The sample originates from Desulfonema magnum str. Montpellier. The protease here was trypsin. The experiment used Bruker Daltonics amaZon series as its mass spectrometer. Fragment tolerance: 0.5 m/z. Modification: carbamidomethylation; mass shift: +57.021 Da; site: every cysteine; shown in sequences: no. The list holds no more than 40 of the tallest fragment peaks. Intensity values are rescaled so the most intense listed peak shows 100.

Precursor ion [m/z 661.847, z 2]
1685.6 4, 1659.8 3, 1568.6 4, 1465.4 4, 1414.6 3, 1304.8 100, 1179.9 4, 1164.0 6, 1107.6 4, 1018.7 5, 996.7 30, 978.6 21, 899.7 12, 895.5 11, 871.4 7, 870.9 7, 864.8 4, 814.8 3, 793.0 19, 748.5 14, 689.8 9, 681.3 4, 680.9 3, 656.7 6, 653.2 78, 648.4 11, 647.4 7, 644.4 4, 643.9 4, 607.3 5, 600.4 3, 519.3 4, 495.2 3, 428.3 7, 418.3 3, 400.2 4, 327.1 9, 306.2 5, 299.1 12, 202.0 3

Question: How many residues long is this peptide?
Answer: Residues: 12.

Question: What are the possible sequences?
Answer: YYTFTGATLSAK
Confidence: very high

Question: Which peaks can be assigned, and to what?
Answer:
| m/z | ion |
|---|---|
| 299.1 | a2 |
| 327.1 | b2 |
| 418.3 | y4 |
| 428.3 | b3 |
| 519.3 | y5 |
| 647.4 | y7 |
| 648.4 | a5 |
| 653.2 | parent-H2O^2 |
| 748.5 | y8 |
| 895.5 | y9 |
| 978.6 | y10-H2O |
| 996.7 | y10 |
| 1018.7 | b9 |

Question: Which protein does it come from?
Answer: enoyl-CoA hydratase (dnm_055620, A0A975BPW0), residues 530 to 541.